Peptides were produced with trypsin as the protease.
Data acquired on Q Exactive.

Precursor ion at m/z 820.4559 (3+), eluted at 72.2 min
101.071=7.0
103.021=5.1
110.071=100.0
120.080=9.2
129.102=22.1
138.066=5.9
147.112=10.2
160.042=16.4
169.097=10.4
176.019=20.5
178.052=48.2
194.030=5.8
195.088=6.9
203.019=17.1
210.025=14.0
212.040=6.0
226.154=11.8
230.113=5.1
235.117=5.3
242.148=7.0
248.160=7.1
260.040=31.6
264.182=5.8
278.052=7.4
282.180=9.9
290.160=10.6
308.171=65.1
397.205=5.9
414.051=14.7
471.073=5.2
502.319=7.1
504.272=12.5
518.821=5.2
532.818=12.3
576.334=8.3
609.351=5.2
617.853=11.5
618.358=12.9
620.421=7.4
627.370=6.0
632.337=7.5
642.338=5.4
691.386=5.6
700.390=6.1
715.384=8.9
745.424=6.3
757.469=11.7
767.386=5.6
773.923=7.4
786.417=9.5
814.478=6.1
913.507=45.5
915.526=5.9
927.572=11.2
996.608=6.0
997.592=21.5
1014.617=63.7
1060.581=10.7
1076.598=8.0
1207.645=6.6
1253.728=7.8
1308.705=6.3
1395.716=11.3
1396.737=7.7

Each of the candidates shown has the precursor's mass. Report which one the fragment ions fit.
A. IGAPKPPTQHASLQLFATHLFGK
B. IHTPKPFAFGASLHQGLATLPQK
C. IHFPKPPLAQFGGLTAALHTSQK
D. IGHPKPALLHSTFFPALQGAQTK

D.

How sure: very strong, 99%
Peaks accounted for: 147.112: y1, 248.160: y2, 504.272: y5, 632.337: y6, 745.424: y7, 913.507: y9, 1060.581: y10, 1207.645: y11, 1308.705: y12, 1395.716: y13, 1076.598: y20(2+), 308.171: b3, 814.478: b8, 927.572: b9, 532.818: b10(2+), 576.334: b11(2+), 700.390: b13(2+), 773.923: b14(2+), 129.102: y1-H2O, 290.160: b3-H2O, 617.853: b12-H2O(2+), 618.358: b12-NH3(2+), 691.386: b13-H2O(2+), 169.097: internal PA, 195.088: internal GH, 226.154: internal PK, 230.113: internal QT, 235.117: internal HP, 242.148: internal LQ, 282.180: internal PAL, 101.071: imm. Q, 110.071: imm. H, 120.080: imm. F